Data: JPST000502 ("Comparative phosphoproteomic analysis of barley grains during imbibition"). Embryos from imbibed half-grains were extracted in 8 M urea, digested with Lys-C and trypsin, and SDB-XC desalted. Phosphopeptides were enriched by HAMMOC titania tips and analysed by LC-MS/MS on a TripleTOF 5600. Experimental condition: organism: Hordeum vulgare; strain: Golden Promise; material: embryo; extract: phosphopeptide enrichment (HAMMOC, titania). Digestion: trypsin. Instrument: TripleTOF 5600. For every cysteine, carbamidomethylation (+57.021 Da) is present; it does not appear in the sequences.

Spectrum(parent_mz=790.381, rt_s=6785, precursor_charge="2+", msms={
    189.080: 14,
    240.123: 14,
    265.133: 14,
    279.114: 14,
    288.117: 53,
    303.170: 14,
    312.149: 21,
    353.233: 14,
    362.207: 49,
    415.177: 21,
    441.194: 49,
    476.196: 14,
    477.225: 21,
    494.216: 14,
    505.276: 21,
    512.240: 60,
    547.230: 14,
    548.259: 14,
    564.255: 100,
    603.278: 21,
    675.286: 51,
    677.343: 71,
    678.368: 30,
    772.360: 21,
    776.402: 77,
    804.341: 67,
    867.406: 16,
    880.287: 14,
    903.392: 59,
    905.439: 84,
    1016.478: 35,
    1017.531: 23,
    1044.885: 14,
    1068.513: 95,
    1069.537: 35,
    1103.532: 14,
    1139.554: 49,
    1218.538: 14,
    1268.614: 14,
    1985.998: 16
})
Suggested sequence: [-17.0265]-QISEAYEVLSDSQK
Assignment confidence: 99%
Not ruled out: -
Mods: cyclisation to pyroglutamate on the N-terminus; Formula: C68H106N16O27; Monoisotopic mass: 1578.7413 Da; Explained intensity: 75%; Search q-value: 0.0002; Precursor neutral mass: 1578.747 Da
Identified fragments: 564.255 (y5) | 1068.513 (y9) | 905.439 (y8) | 776.402 (y7) | 677.343 (y6) | 804.341 (b7) | 512.240 (b5) | 903.392 (b8) | 288.117 (int SEA) | 675.286 (b6) | 362.207 (y3) | 441.194 (b4) | 1139.554 (y10) | 1016.478 (b9) | 312.149 (b3) | 477.225 (y4) | 494.216 (b5-H2O) | 547.230 (y5-NH3) | 1103.532 (b10) | 1218.538 (b11) | 1268.614 (y11)